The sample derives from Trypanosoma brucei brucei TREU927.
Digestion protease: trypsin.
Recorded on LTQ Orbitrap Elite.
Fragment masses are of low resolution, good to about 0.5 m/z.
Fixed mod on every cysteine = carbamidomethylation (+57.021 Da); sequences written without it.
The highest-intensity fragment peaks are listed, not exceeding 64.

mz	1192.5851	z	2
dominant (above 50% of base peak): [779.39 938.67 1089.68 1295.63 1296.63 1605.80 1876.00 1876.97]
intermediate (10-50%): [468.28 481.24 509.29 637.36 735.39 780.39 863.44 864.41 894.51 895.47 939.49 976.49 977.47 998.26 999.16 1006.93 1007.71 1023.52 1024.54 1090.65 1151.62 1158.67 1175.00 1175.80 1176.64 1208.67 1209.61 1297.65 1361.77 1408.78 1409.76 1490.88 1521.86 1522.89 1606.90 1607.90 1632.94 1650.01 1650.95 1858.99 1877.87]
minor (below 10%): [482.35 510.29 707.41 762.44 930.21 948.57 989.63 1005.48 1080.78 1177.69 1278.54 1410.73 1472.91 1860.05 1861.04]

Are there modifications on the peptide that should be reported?
Affirmative: cyclisation to pyroglutamate on the N-terminus.

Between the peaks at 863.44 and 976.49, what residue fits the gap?
The step is 113.05; leucine or isoleucine (L/I) has residue mass 113.08 and matches it.

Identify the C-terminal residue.
Arginine, i.e. R.

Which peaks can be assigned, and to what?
{"637.36": "y5", "779.39": "y7 +AA", "894.51": "y8 +D", "1023.52": "y9 +E", "1151.62": "y10 +K", "1208.67": "y11 +G", "1295.63": "y12 +S", "1408.78": "y13 +I", "1521.86": "y14 +L", "1650.01": "y15 +Q", "1876.00": "y17 +PE", "938.67": "y17++", "1080.78": "y19++ +FH", "509.29": "b4", "735.39": "b6 +PE", "863.44": "b7 +Q", "976.49": "b8 +L", "1089.68": "b9 +I", "1361.77": "b12 +SGK", "1490.88": "b13 +E", "1605.80": "b14 +D", "762.44": "y7-NH3", "1005.48": "y9-H2O", "1278.54": "y12-NH3", "1632.94": "y15-NH3", "1858.99": "y17-NH3", "1158.67": "b10-H2O", "1472.91": "b13-H2O", "481.24": "a4", "707.41": "a6", "948.57": "a8", "510.29": "b4 13C", "780.39": "y7 13C", "864.41": "b7 13C", "895.47": "y8 13C", "1024.54": "y9 13C", "1090.65": "b9 13C", "1209.61": "y11 13C", "1296.63": "y12 13C", "1409.76": "y13 13C", "1522.89": "y14 13C", "1606.90": "b14 13C", "1650.95": "y15 13C", "1860.05": "y17-NH3 13C", "1876.97": "y17 13C"}

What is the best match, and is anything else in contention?
1) (-17.03)-QLFHPEQLISGKEDAANNYAR: near certain, 99%

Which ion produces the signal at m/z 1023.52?
Assignment for m/z 1023.52: y9, i.e. the last 9 residues (EDAANNYAR), charge 1+.

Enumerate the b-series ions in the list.
b4, b6, b7, b8, b9, b12, b13 and b14.

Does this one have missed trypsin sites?
Yes, 1: after K12.

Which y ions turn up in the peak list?
y5, y7, y8, y9, y10, y11, y12, y13, y14, y15, y17 and y19.